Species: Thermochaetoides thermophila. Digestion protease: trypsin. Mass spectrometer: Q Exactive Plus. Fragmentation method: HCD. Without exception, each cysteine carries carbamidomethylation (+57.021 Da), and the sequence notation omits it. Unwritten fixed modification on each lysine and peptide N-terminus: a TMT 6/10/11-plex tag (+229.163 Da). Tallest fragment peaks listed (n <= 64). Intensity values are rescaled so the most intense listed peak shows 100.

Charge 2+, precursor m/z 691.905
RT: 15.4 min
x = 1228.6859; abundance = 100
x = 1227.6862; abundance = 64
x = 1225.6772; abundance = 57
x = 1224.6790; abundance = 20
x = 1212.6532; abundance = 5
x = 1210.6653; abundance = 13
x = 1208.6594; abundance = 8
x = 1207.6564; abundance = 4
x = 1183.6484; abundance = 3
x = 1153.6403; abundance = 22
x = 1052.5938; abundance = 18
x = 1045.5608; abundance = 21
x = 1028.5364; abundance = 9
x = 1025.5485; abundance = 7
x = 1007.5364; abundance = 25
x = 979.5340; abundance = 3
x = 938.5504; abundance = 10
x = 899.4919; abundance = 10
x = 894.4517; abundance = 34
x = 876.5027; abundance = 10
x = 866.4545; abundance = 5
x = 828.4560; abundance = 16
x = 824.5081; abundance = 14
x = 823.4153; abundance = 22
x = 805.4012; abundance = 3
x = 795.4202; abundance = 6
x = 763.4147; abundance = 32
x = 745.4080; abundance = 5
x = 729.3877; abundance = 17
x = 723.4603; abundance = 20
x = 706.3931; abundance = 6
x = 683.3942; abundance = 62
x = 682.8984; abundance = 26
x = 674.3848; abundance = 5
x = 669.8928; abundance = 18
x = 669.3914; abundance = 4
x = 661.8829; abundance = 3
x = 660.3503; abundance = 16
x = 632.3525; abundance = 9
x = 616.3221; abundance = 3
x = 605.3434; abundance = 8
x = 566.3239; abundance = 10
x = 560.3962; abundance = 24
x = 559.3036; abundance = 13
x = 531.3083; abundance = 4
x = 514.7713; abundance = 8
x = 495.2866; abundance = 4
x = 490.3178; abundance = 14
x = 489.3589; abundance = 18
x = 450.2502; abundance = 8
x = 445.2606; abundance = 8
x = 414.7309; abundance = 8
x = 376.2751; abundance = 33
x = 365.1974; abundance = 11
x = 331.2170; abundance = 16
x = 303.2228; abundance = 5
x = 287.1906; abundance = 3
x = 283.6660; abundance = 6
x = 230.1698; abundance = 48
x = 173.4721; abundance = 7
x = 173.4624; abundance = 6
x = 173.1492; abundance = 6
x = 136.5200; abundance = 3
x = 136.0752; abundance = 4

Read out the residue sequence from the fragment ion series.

Taking the precursor at m/z 691.905 with its charge of 2+, we get a neutral mass of 1381.795 Da.

Here is the y series, read from the C-terminus and starting from water plus a proton (19.018):
y1 376.2751: +357.2573 = K(+229.16)
y2 489.3589: +113.0838 = L/I
y3 560.3962: +71.0373 = A
y4 723.4603: +163.0641 = Y
y5 824.5081: +101.0478 = T
y6 938.5504: +114.0423 = N
y7 1052.5938: +114.0434 = N
Mass difference, last y ion to MH+: 330.21 = T with the terminal +229.16

Take a proton (1.007) as the start and read the b series from the N-terminus:
b1 331.2170: +330.2097 = T with the terminal +229.16
b2 445.2606: +114.0436 = N
b3 559.3036: +114.0430 = N
b4 660.3503: +101.0467 = T
b5 823.4153: +163.0650 = Y
b6 894.4517: +71.0364 = A
b7 1007.5364: +113.0847 = L/I
Remainder from the last b ion to MH+ minus water: 357.26 = K(+229.16)

Peptide matched to the spectrum: TNNTYALK, computed mass 1381.797 Da. Caveat: nothing in these steps tells L from I.

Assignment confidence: 0.99
Peaks accounted for: 136.0752 (imm. Y); 230.1698 (tag ion); 303.2228 (a1); 331.2170 (b1); 376.2751 (y1); 445.2606 (b2); 489.3589 (y2); 531.3083 (a3); 559.3036 (b3); 560.3962 (y3); 632.3525 (a4); 660.3503 (b4); 682.8984 (parent-H2O 2+); 683.3942 (parent-NH3 2+); 723.4603 (y4); 795.4202 (a5); 805.4012 (b5-H2O); 823.4153 (b5); 824.5081 (y5); 866.4545 (a6); 894.4517 (b6); 938.5504 (y6); 979.5340 (a7); 1007.5364 (b7); 1052.5938 (y7)